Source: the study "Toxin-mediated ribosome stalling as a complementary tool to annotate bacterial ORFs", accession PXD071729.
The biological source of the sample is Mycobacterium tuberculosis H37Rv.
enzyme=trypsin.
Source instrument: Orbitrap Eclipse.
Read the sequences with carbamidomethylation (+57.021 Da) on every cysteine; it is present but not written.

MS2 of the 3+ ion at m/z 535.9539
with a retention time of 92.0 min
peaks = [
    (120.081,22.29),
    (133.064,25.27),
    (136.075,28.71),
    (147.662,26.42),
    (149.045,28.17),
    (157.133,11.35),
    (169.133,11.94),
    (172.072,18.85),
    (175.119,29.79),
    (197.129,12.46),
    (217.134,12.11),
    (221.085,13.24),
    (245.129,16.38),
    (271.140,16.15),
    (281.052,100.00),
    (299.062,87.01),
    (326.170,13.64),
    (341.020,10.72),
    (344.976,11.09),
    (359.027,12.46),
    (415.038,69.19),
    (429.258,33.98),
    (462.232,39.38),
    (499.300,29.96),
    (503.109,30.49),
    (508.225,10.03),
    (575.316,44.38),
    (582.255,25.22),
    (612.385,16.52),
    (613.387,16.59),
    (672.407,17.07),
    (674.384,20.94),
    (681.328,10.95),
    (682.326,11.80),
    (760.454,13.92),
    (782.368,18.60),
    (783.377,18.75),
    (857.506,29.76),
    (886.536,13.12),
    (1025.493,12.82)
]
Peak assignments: [(136.075, "immonium Y"), (175.119, "y1"), (462.232, "y4"), (575.316, "y5"), (674.384, "y6")]
Shortlist:
1. EVIEAGGLYVLGTER (90%)
Modifications: none | Formula: C71H116N18O24 | Monoisotopic mass: 1604.8410 Da | Mass error: -0.7 ppm | Explained intensity: 16% | Bonds covered: 4 of 14 | Residues the ladder does not order: E1-Y9, G12-E14